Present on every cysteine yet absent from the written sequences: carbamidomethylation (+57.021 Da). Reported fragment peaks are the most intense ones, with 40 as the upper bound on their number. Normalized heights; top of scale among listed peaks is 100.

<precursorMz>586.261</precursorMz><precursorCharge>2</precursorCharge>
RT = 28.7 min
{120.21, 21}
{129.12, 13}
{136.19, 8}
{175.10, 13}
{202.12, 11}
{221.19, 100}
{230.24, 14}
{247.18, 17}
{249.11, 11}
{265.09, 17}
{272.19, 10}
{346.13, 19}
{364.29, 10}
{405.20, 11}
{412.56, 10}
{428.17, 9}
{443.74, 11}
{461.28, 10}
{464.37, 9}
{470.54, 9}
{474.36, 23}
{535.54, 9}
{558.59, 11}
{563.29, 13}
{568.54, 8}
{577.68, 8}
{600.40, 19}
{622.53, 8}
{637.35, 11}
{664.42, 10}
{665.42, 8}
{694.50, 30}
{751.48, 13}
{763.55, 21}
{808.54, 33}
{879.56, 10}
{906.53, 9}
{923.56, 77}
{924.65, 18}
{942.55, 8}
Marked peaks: 175.10 = y1 +R, 474.36 = y4 +QGN, 637.35 = y5 +Y, 694.50 = y6 +G, 808.54 = y7 +N, 923.56 = y8 +D, 249.11 = b2 +TF, 364.29 = b3 +D, 272.19 = y2-NH3, 906.53 = y8-NH3, 461.28 = b4-NH3, 221.19 = a2, 346.13 = y3 or b3-H2O, 577.68 = p-H2O²⁺, 120.21 = imm(F), 136.19 = imm(Y), 924.65 = y8 isotope
Peptide call: TFDNGYQGNR (prob. 99%)
Formula: C49H70N16O18 | Explained intensity: 61% | Backbone bonds with an ion: 6 of 9 | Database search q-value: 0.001 | Source protein: NADH dehydrogenase II (DR_0950, Q9RVS2) | Location: 134-143 | Observed mass: 1170.507 Da | Order not shown by the fragments: T1-F2, Q7-N9

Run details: The proteins underwent trypsin digestion. Dissociation method: HCD. Fragment masses are of low resolution, good to about 0.5 m/z.